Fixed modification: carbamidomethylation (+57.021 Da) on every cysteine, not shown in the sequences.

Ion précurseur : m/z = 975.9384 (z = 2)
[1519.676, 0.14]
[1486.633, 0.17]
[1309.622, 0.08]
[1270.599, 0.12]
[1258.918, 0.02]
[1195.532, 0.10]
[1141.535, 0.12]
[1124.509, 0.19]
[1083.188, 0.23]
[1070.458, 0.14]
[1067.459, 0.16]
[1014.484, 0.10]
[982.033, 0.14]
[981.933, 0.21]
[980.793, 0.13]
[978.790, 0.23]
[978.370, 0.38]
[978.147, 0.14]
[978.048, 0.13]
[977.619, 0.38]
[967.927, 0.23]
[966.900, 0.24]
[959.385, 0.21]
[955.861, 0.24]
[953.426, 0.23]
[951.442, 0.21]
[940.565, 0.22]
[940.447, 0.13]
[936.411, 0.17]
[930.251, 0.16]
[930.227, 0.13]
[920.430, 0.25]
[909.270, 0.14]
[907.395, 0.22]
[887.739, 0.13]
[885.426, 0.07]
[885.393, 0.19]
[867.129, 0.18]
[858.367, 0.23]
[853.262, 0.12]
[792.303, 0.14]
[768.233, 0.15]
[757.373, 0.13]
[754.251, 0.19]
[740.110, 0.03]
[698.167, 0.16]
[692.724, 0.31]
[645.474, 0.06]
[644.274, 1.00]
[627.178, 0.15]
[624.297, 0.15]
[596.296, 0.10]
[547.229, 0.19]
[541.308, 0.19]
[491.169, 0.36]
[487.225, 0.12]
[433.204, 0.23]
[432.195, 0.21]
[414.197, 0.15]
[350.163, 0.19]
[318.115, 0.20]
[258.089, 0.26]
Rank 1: HVMQQGEQQQIPDPCR - 99%
Share of listed intensity explained: 23%
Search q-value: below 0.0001
Order taken from the database: H1-Q5, P14-R16
Fragment matches: 350.163: b3-H2O+; 432.195: y3+; 547.229: y4+; 596.296: a5+; 624.297: b5+; 644.274: y5+; 757.373: y6+; 885.426: y7+; 1124.509: y9-NH3+; 1141.535: y9+; 1270.599: y10+; 1519.676: b13+

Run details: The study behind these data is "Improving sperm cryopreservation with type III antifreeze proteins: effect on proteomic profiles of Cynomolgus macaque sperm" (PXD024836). Conditions of this sample: organism: Macaca fascicularis; material: sperm. The peptides result from digestion with trypsin. Analysis was carried out on timsTOF Pro.